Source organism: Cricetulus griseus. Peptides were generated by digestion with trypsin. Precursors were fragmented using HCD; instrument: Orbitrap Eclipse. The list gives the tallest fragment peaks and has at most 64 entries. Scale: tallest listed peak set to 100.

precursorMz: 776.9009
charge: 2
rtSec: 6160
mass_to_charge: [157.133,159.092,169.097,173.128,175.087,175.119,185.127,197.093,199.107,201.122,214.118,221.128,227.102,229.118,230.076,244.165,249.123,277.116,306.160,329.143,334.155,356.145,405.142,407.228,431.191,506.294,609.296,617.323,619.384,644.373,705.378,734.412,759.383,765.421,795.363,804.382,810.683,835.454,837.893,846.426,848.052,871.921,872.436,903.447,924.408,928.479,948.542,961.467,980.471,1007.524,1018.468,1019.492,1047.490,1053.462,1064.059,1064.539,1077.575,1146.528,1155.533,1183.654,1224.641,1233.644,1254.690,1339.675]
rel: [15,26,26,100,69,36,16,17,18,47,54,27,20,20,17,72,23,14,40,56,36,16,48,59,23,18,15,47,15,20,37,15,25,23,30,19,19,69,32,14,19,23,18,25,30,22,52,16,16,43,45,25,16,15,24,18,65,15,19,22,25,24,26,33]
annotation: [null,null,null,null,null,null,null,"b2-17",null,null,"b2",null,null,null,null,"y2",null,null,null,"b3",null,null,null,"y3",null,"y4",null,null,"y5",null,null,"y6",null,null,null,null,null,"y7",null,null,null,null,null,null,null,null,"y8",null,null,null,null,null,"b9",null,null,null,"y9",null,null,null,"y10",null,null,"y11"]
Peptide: VNDFEITDIVYPK [high]
Modifications: none
Chemical formula: C72H109N15O23
Precursor error: +3.3 ppm
Explained intensity: 29%
Bonds covered: 10 of 12
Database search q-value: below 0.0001
Observed mass: 1551.787 Da
Residues the ladder does not order: V1-N2, P12-K13